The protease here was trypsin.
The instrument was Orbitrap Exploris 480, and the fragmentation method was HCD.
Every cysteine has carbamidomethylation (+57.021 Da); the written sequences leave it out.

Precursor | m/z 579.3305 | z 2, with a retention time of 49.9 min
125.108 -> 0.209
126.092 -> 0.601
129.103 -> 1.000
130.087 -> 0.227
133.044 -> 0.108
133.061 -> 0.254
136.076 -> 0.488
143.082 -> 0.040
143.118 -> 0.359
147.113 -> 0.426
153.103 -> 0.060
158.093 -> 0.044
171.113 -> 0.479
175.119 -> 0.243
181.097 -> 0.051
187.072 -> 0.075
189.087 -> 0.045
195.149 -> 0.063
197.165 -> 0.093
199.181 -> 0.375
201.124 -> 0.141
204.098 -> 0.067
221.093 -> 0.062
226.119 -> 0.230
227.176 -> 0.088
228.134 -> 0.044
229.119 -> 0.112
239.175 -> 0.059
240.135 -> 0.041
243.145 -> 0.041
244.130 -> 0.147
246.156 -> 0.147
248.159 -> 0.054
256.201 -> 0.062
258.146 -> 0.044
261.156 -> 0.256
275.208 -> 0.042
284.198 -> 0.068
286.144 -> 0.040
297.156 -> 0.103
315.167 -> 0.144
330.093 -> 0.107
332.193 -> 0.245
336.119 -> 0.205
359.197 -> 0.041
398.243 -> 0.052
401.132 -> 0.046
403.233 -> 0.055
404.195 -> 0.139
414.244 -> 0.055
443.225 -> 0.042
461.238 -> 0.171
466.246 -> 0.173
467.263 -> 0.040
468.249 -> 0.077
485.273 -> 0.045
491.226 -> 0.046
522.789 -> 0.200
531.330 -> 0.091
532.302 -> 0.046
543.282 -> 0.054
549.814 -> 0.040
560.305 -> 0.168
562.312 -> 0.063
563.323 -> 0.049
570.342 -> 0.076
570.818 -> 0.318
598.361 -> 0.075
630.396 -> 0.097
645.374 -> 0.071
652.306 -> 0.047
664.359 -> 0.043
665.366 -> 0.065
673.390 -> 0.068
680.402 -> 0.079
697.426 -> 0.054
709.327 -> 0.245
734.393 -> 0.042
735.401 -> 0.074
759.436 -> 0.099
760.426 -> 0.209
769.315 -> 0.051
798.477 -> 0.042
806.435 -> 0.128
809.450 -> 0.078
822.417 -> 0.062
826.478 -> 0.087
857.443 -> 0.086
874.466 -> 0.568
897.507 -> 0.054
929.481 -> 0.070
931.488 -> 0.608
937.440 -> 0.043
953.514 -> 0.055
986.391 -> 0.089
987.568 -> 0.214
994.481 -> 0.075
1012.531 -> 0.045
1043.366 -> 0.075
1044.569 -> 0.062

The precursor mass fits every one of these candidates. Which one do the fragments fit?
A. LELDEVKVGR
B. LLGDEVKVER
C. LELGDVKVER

B (LLGDEVKVER). b and y ions that find a matching peak: 3 for A, 12 for B and 6 for C.

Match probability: 0.99
Fragment matches: 175.119 y1, 403.233 y3, 531.330 y4, 630.396 y5, 759.436 y6, 874.466 y7, 931.488 y8, 466.246 y8++, 1044.569 y9, 522.789 y9++, 227.176 b2, 284.198 b3, 158.093 y1-NH3, 857.443 y7-NH3, 199.181 a2, 256.201 a3, 570.818 parent-NH3++
Probably co-isolated: YGDLGAYGDAR, charge 2, m/z 579.27; its peaks: 221.093 b2, 246.156 y2, 336.119 b3, 652.306 y6, 709.327 y7, 822.417 y8, 937.440 y9